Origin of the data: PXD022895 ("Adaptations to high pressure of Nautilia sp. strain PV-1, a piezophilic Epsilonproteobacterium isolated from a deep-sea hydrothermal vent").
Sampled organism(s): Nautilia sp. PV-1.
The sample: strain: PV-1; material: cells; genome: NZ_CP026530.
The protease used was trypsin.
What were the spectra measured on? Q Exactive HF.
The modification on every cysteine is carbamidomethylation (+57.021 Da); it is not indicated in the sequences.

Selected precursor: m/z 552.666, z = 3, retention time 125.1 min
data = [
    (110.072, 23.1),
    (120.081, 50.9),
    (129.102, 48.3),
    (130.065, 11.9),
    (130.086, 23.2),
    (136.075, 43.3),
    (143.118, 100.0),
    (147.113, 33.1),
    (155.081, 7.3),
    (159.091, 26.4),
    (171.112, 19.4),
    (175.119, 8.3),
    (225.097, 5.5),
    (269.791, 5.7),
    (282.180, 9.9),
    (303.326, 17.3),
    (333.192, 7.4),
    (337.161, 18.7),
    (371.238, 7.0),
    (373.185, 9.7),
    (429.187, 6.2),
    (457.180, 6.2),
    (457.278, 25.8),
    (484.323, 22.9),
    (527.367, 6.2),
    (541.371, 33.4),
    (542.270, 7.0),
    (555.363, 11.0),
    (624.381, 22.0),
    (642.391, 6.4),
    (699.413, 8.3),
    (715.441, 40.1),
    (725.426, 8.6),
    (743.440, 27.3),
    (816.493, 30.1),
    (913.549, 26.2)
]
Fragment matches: y(1) +K (147.113); y(5) (541.371); y(8) +GFA (816.493); y(9) +P (913.549); y(9)^2 (457.278); b(3) +RTL (371.238); b(4) +I (484.323); b(5) +A (555.363); b(6) +S (642.391); b(7) +T (743.440); y(1)-H2O (129.102); y(1)-NH3 (130.086); b(6)-H2O (624.381); b(7)-H2O (725.426); a(5) (527.367); a(7) (715.441); int(PG) (155.081); int(API) (282.180); int(PGFA) (373.185); immonium F (120.081)
Leading candidate: RTLIASTPGFAPIALK
Confidence in the match: 99%
Could also be: -
Mods: none; Chemical formula: C77H130N20O20; Monoisotopic mass: 1654.9770 Da